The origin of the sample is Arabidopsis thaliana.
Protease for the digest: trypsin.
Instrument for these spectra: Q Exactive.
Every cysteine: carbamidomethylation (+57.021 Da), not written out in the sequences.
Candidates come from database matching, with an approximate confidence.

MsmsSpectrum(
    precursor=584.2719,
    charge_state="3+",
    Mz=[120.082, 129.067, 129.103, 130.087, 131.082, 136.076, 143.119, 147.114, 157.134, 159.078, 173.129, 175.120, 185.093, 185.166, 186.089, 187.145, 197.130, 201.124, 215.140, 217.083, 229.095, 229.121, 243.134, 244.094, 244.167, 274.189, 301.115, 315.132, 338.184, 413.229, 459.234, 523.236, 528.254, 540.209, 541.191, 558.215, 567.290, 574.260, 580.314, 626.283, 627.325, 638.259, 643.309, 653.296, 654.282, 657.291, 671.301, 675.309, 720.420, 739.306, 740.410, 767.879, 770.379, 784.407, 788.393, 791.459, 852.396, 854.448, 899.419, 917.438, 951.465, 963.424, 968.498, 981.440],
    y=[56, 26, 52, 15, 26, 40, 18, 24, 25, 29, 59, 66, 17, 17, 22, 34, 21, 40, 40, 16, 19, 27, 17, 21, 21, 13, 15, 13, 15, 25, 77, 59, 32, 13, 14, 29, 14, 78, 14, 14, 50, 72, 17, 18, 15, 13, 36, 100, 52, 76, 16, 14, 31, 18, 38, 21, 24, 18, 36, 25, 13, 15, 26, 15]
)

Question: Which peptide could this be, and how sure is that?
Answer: AGDGQEIVELTDSNM[Oxidation]R
Confidence: 0.99

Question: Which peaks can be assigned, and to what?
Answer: 675.31 [y6-CH4SO]; 574.26 [y5-CH4SO]; 459.23 [y4-CH4SO]; 739.31 [y6]; 638.26 [y5]; 175.12 [y1]; 523.24 [y4]; 788.39 [y7-CH4SO]; 671.30 [b7]; 899.42 [b9]; 770.38 [b8]; 558.22 [b6]; 129.07 [b2]; 917.44 [y8-CH4SO]; 852.40 [y7]; 244.09 [b3]; 653.30 [b7-H2O]; 643.31 [a7]; 963.42 [y8-H2O]; 301.12 [b4]; 654.28 [b7-NH3]; 981.44 [y8]; 541.19 [b6-NH3]; 315.13 [internal-GQE]; 540.21 [b6-H2O]

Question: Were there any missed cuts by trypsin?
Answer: None present.

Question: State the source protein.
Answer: Methionine S-methyltransferase (MMT1, Q9LTB2), residues 1006 to 1021; it is shared, with other genes numbering 3.

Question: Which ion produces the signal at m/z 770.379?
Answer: The ion b8 gives the peak at m/z 770.379; it corresponds to the first 8 residues (AGDGQEIV), charge 1+.

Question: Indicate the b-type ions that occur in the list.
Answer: b2, b3, b4, b6, b7, b8 and b9.